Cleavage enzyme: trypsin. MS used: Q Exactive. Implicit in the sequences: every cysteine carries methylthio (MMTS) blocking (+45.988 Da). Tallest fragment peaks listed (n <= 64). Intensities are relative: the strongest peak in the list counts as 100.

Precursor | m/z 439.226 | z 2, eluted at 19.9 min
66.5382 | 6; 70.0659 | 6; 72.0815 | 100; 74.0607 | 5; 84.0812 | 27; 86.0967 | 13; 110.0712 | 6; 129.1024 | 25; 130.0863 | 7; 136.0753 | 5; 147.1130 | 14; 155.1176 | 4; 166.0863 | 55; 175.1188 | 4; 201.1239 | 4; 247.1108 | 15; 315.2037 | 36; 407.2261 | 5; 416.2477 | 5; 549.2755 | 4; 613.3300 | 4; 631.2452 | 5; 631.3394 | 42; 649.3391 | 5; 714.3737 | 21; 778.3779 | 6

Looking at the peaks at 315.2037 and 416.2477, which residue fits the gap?
The peaks are 101.0440 apart, matching threonine (T) with residue mass 101.0477.

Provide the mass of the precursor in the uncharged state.
Neutral mass: 876.437 Da; formula: (m/z − 1.00728) × 2.

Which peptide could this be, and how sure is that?
VM(+15.99)TNTPAK
Match confidence: 99%

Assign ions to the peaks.
70.07 [imm P] | 72.08 [imm V] | 74.06 [imm T] | 84.08 [imm K-NH3] | 129.10 [y1-H2O+] | 130.09 [y1-NH3+] | 147.11 [y1+] | 201.12 [y2-NH3+] | 247.11 [b2+] | 315.20 [y3+] | 407.23 [p-CH4SO++] | 416.25 [y4+] | 613.33 [y6-H2O+] | 631.34 [y6+] | 714.37 [y7-CH4SO+] | 778.38 [y7+]